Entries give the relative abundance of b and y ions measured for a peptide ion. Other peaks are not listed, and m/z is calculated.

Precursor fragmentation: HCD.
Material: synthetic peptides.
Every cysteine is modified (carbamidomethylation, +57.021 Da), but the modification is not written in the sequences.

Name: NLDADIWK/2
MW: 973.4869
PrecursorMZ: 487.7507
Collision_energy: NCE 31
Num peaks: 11
147.113 46 y_1
228.134 25 b_2
333.192 81 y_2
343.161 7 b_3
414.198 4 b_4
446.276 40 y_3
561.303 13 y_4
632.340 32 y_5
747.367 100 y_6
828.389 1 b_7
860.451 10 y_7

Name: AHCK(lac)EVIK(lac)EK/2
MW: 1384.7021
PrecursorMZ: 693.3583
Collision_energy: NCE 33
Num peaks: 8
147.113 31 y_1
209.103 100 b_2
276.155 12 y_2
476.271 38 y_3
589.356 16 y_4
688.424 12 y_5
817.467 12 y_6
1017.583 18 y_7

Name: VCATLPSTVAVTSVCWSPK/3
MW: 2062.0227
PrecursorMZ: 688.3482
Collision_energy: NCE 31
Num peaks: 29
147.113 10 y_1
166.102 1 y_3^2
244.166 17 y_2
259.142 2 y_4^2
260.106 4 b_2
331.198 12 y_3
388.692 1 y_6^2
432.208 1 y_7^2
482.731 1 y_8^2
517.277 3 y_4
545.275 8 b_5
617.318 100 y_11^2
642.328 2 b_6
677.308 9 y_5
711.358 4 y_13^2
729.360 4 b_7
759.885 2 y_14^2
776.376 9 y_6
816.427 1 y_15^2
830.408 3 b_8
863.408 8 y_7
902.469 1 y_17^2
964.456 12 y_8
1000.513 1 b_10
1063.524 5 y_9
1099.582 1 b_11
1134.561 3 y_10
1233.630 1 y_11
1386.730 1 b_14

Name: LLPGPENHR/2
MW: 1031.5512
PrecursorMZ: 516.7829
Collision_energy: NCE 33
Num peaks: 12
175.119 6 y_1
227.175 4 b_2
312.178 1 y_2
326.662 25 y_5^2
355.172 12 y_6^2
403.699 100 y_7^2
426.221 5 y_3
460.241 2 y_8^2
555.263 2 y_4
652.316 16 y_5
709.338 25 y_6
806.390 42 y_7

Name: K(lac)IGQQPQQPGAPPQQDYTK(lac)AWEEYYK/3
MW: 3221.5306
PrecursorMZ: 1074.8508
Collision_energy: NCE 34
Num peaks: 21
147.113 72 y_1
310.176 81 y_2
314.207 34 b_2
371.229 15 b_3
473.239 68 y_3
499.287 29 b_4
602.282 46 y_4
627.346 82 b_5
724.399 11 b_6
731.325 62 y_5
852.457 34 b_7
917.404 41 y_6
980.516 31 b_8
988.441 56 y_7
1009.463 100 y_15^2
1188.557 35 y_8
1205.627 19 b_11
1289.605 27 y_9
1452.668 12 y_10
1567.695 14 y_11
1920.865 11 y_14

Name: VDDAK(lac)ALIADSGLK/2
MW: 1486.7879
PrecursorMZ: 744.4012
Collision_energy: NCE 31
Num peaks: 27
147.113 10 y_1
215.103 15 b_2
260.197 3 y_2
317.218 7 y_3
330.130 41 b_3
393.206 1 b_7^2
401.167 15 b_4
404.250 33 y_4
485.266 3 b_9^2
519.277 17 y_5
544.322 6 y_10^2
586.296 1 b_11^2
590.314 45 y_6
601.283 8 b_5
637.354 1 y_12^2
672.320 7 b_6
703.398 48 y_7
785.404 5 b_7
816.483 51 y_8
887.520 100 y_9
969.525 1 b_9
1087.636 29 y_10
1158.673 8 y_11
1171.584 1 b_11
1273.700 5 y_12
1341.690 1 b_13
1388.727 6 y_13

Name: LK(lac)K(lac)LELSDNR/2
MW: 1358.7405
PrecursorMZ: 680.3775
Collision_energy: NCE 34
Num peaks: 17
175.119 9 y_1
289.162 38 y_2
314.207 37 b_2
404.189 3 y_3
491.221 16 y_4
514.324 28 b_3
523.777 1 y_8^2
593.322 1 b_9^2
604.305 23 y_5
623.836 7 y_9^2
627.408 2 b_4
733.348 41 y_6
756.450 2 b_5
846.432 69 y_7
1046.548 100 y_8
1071.593 1 b_8
1246.664 5 y_9

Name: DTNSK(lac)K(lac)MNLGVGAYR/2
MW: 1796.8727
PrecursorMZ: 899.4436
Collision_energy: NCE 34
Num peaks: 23
175.119 18 y_1
217.082 9 b_2
331.125 7 b_3
338.182 12 y_2
409.219 7 y_3
418.157 11 b_4
466.241 51 y_4
565.309 12 y_5
618.273 7 b_5
622.331 59 y_6
690.869 1 y_11^2
735.415 23 y_7
818.389 6 b_6
849.458 55 y_8
949.430 2 b_7
980.498 100 y_9
1063.472 2 b_8
1176.557 3 b_9
1180.614 95 y_10
1233.578 2 b_10
1380.730 24 y_11
1467.762 16 y_12
1581.805 2 y_13

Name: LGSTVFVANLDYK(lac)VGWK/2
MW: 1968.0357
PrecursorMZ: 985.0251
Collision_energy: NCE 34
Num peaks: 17
147.113 25 y_1
171.113 23 b_2
258.145 13 b_3
333.192 11 y_2
359.193 7 b_4
390.214 63 y_3
458.261 11 b_5
489.282 63 y_4
689.398 36 y_5
852.461 40 y_6
967.488 41 y_7
1080.572 23 y_8
1194.615 45 y_9
1265.652 100 y_10
1364.721 44 y_11
1511.789 62 y_12
1610.858 10 y_13

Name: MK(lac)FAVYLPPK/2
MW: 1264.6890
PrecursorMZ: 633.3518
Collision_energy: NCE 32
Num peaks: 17
147.113 14 y_1
244.166 18 y_2
332.164 30 b_2
341.218 100 y_3
394.239 1 y_7^2
454.302 7 y_4
479.232 12 b_3
550.269 7 b_4
567.832 1 y_9^2
617.366 3 y_5
649.338 4 b_5
716.434 3 y_6
787.471 11 y_7
812.401 3 b_6
925.485 1 b_7
934.540 25 y_8
1134.656 2 y_9

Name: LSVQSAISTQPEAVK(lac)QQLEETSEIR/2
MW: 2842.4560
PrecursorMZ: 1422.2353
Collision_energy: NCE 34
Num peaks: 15
175.119 64 y_1
201.123 29 b_2
288.203 69 y_2
428.250 27 b_4
504.278 23 y_4
586.320 91 b_6
605.325 72 y_5
734.368 62 y_6
863.411 90 y_7
976.495 51 y_8
1104.553 36 y_9
1232.612 51 y_10
1432.728 87 y_11
1531.796 34 y_12
1828.929 100 y_15

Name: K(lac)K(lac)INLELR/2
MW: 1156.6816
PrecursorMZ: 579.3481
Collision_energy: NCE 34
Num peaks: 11
175.119 16 y_1
288.203 23 y_2
401.239 30 b_2
417.246 9 y_3
514.324 8 b_3
530.330 9 y_4
628.366 3 b_4
644.373 42 y_5
741.451 3 b_5
757.457 100 y_6
957.573 39 y_7

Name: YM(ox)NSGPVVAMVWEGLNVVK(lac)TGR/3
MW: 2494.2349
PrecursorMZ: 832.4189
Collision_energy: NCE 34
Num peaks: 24
175.119 20 y_1
232.140 13 y_2
311.106 9 b_2
333.188 26 y_3
425.149 2 b_3
512.181 3 b_4
533.304 37 y_4
569.202 5 b_5
632.373 57 y_5
731.441 23 y_6
765.324 22 b_7
845.484 48 y_7
864.392 14 b_8
935.429 20 b_9
958.568 13 y_8
992.538 23 y_18^2
1015.589 100 y_9
1066.470 12 b_10
1144.632 54 y_10
1165.538 12 b_11
1330.711 59 y_11
1429.780 10 y_12
1560.820 3 y_13
1631.857 3 y_14

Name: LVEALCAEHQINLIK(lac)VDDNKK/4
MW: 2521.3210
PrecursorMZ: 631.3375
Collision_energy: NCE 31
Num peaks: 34
147.113 16 y_1
195.129 2 y_3^2
213.160 100 b_2
275.208 8 y_2
342.202 26 b_3
359.690 7 y_6^2
382.224 1 y_9^3
389.251 33 y_3
413.239 12 b_4
420.238 1 y_10^3
459.748 27 y_7^2
504.278 27 y_4
516.290 18 y_8^2
526.324 2 b_5
572.832 2 y_9^2
589.320 2 y_14^3
619.305 41 y_5
629.854 3 y_10^2
666.342 4 y_16^3
686.354 1 b_6
686.396 1 y_11^2
689.843 4 b_12^2
718.373 75 y_6
750.425 2 y_12^2
802.927 1 b_14^2
818.954 2 y_13^2
883.476 7 y_14^2
886.434 2 b_8
902.985 1 b_15^2
918.489 90 y_7
918.994 7 y_15^2
1031.573 12 y_8
1055.552 2 y_17^2
1144.657 1 y_9